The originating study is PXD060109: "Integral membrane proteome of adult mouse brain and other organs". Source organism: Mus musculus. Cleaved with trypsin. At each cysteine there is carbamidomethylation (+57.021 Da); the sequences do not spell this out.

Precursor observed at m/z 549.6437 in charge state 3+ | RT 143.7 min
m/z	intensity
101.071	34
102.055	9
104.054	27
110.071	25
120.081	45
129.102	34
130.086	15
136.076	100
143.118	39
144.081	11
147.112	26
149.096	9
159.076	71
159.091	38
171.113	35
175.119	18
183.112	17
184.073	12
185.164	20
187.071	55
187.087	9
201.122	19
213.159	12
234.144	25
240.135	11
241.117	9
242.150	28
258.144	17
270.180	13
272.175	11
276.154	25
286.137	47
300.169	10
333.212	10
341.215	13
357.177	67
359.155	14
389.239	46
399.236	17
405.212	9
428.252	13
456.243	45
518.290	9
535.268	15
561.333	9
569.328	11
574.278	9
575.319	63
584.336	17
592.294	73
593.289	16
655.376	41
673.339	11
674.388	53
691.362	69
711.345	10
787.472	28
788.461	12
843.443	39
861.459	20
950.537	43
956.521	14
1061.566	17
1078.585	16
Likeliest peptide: DAVAVIQYLVWLEK
Reliability: 99%
Matched intensity: 63%
Bond coverage: 12 of 13
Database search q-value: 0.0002
Source protein: Xaa-Pro aminopeptidase 2 (Xpnpep2, B1AVD1)
Protein's organism: Mus musculus
Observed mass: 1645.909 Da
Residues whose order the peaks leave open: D1-A2
Ions assigned: 101.071 [imm. Q]; 102.055 [imm. E]; 129.102 [y1-H2O]; 130.086 [y1-NH3]; 136.076 [imm. Y]; 143.118 [int(AV-CO)]; 147.112 [y1]; 159.076 [a2]; 159.091 [imm. W]; 171.113 [int(AV)]; 185.164 [int(VI-CO)]; 187.071 [b2]; 213.159 [int(VI)]; 242.150 [int(IQ)]; 258.144 [a3]; 270.180 [int(VAV)]; 272.175 [int(WL-CO)]; 276.154 [y2]; 286.137 [b3]; 300.169 [int(WL)]; 341.215 [int(VIQ)]; 357.177 [b4]; 389.239 [y3]; 399.236 [int(LVW)]; 405.212 [int(IQY)]; 428.252 [a5]; 456.243 [b5]; 569.328 [b6]; 575.319 [y4]; 674.388 [y5]; 787.472 [y6]; 950.537 [y7]; 1061.566 [y8-NH3]; 1078.585 [y8]